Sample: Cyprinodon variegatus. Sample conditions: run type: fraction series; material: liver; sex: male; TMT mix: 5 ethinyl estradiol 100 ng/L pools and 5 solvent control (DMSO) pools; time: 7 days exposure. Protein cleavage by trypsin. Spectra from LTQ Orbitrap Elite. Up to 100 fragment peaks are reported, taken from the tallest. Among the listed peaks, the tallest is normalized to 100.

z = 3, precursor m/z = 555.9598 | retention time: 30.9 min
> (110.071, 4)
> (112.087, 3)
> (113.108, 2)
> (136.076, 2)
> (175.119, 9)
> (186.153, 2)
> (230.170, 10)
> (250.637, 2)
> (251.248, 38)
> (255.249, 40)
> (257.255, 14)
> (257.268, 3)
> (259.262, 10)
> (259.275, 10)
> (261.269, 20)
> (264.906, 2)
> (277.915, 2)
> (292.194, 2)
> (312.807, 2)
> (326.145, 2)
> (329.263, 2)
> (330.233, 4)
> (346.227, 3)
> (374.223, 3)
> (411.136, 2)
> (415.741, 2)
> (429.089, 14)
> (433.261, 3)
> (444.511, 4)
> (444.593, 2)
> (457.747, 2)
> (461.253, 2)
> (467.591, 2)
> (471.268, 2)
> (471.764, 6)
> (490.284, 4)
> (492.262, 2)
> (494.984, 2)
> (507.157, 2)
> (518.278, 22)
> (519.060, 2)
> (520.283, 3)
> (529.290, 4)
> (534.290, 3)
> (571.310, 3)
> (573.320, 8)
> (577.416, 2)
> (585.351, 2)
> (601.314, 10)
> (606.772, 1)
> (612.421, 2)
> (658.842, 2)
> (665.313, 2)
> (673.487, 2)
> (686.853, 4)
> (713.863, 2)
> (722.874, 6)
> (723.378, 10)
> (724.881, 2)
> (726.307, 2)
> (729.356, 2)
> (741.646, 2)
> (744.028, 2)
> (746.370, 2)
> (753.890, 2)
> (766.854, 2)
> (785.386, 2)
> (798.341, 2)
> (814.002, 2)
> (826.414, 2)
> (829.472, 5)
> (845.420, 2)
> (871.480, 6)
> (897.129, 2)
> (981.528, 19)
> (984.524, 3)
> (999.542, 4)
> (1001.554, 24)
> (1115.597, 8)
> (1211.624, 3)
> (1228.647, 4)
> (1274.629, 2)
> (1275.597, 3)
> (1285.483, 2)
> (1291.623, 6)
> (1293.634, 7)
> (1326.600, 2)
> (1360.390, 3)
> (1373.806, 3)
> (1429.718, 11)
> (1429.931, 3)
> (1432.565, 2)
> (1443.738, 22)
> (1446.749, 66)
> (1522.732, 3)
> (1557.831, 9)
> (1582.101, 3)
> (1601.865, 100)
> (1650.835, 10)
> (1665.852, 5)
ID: (tmt)-GSSGM(ox)P(ox)GP(ox)K(tmt)GER [unlikely]
Measured neutral mass: 1664.858 Da
Labelled peaks: 112.087 is immonium R-NH3 | 175.119 is y1 | 230.170 is tag ion | 346.227 is a2 | 374.223 is b2 | 433.261 is a3 | 461.253 is b3 | 490.284 is a4 | 518.278 is b4 | 601.314 is b5-CH4SO | 665.313 is b5 | 746.370 is b11 2+ | 871.480 is y6-NH3 | 984.524 is y7-NH3 | 1001.554 is y7 | 1228.647 is y10-CH4SO | 1274.629 is y10-H2O | 1275.597 is y10-NH3 | 1665.852 is precursor